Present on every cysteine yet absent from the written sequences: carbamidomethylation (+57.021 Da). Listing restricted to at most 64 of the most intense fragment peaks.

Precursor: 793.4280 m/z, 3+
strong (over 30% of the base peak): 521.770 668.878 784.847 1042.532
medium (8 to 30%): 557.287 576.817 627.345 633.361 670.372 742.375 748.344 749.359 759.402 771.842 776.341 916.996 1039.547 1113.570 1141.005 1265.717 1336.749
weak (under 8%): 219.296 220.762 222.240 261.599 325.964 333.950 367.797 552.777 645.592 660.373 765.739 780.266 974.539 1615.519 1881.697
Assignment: TLQGNLDPSILLAPWNVIEER [90%]
Molecular formula: C107H172N28O33
Calculated mass: 2377.2642 Da
Mass error: -0.8 ppm
Intensity explained: 47%
Cleavages seen: 6 of 20
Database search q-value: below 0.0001
Observed mass: 2377.262 Da
Assigned peaks:
| m/z | ion |
|---|---|
| 1042.532 | y8 |
| 521.770 | y8²⁺ |
| 1113.570 | y9 |
| 557.287 | y9²⁺ |
| 1336.749 | b13 |
| 1039.547 | b10 |
| 627.345 | b6 |
| 742.375 | b7 |
| 670.372 | y11²⁺ |
| 759.402 | y6 |
| 1265.717 | b12 |

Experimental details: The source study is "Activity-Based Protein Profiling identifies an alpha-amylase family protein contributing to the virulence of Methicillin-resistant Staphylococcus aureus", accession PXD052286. The sample was prepared from Staphylococcus aureus. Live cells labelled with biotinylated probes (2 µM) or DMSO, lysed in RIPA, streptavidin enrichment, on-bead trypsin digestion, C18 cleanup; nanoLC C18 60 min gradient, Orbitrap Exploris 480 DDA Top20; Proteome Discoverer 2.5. Recorded for this sample: strain: USA300 JE2; material: cells; medium: tryptic soy agar with 100 mM MgCl2; time: 24 h growth; extract: streptavidin enrichment of probe-labelled proteins. The proteins underwent trypsin digestion. Tandem mass spectra were obtained by CID.